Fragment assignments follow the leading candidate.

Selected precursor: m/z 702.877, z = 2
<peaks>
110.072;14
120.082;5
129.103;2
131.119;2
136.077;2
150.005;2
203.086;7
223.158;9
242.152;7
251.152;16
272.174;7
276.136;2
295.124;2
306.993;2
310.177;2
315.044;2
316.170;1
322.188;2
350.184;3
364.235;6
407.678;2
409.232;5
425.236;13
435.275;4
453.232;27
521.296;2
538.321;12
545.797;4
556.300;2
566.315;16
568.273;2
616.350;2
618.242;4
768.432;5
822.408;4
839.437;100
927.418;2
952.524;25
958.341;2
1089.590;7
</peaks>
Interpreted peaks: 839.437 y6; 453.232 b4; 952.524 y7; 566.315 b5; 251.152 internal LH; 110.072 imm. H; 425.236 a4; 538.321 a5; 223.158 internal LH-CO; 1089.590 y8; 272.174 y2; 203.086 b2; 364.235 internal LHL; 120.082 imm. F; 409.232 y3; 822.408 y6-NH3; 435.275 internal ALHL; 556.300 y4; 322.188 internal ALH; 568.273 internal PWFH; 316.170 b3
Peptide matches:
* MALHLPWFHPR | 0.99
Modifications: none
Matched intensity: 86%
Cleavages seen: 7 of 10
Protein match: CUB domain-containing protein 1 (CDCP1, Q9H5V8)
Protein positions: 194-204
Precursor neutral mass: 1403.739 Da
Residues whose order the peaks leave open: M1-A2, P6-W7, P10-R11

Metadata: Organism: Homo sapiens. The digestion used trypsin. Fragmentation was done with HCD.